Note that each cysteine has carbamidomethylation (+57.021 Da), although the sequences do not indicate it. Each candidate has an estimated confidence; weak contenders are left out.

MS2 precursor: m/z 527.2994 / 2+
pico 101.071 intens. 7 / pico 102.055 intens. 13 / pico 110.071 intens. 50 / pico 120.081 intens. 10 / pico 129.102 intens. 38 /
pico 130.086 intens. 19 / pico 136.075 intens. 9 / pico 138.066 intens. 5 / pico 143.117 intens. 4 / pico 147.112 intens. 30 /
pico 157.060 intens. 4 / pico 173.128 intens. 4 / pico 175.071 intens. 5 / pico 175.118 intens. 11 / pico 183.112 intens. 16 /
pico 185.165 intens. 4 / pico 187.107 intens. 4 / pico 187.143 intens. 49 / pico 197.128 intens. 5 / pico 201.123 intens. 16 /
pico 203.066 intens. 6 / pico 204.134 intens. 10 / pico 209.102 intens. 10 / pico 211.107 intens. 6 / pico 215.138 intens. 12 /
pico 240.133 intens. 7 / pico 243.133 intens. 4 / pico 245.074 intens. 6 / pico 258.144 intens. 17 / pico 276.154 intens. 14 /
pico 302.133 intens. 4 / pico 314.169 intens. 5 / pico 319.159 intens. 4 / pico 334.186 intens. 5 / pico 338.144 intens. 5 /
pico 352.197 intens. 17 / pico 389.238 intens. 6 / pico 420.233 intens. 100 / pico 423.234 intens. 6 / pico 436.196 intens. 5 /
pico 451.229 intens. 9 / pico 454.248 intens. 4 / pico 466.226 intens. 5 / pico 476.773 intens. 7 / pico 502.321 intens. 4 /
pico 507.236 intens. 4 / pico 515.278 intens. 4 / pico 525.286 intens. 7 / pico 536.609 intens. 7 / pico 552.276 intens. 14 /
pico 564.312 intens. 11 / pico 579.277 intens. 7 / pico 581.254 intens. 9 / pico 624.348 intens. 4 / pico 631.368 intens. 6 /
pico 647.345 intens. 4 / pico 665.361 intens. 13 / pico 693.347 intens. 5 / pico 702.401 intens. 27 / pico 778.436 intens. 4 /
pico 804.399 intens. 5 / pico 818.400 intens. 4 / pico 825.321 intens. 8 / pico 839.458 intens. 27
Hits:
#1 TLHAQ[Deamidated]IIEK [almost certain]
Precursor error: -2.2 ppm; Explained intensity: 70%; Protein match: Angiomotin (AMOT, Q4VCS5); Position in protein: 750-758; Species: Homo sapiens; Observed mass: 1052.584 Da; Stretches of unproven order: none
Peaks accounted for: immonium E (102.055); immonium H (110.071); y1-H2O (129.102); y1-NH3 (130.086); y1 (147.112); a2 (187.143); b2-H2O (197.128); int(HA) (209.102); b2 (215.138); int(Q[Deamidated]I) (243.133); y2-H2O (258.144); y2 (276.154); int(AQ[Deamidated]I) (314.169); b3-H2O (334.186); int(HAQ[Deamidated]) (338.144); b3 (352.197); y3 (389.238); y7 2+ (420.233); b4 (423.234); int(LHAQ[Deamidated]) (451.229); b8 2+ (454.248); y8 2+ (476.773); y4 (502.321); b5 (552.276); y5 (631.368); b6-H2O (647.345); b6 (665.361); y6 (702.401); b7 (778.436); y7 (839.458)

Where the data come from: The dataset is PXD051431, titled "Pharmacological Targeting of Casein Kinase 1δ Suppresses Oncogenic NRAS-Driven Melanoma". The origin of the sample is Homo sapiens. Sample conditions: material: cells; treatment: bait: FLAG-S-USP46; extract: tandem affinity purification (anti-FLAG then S-protein). Protease for the digest: trypsin. Spectra were acquired by HCD fragmentation; the instrument was Q Exactive.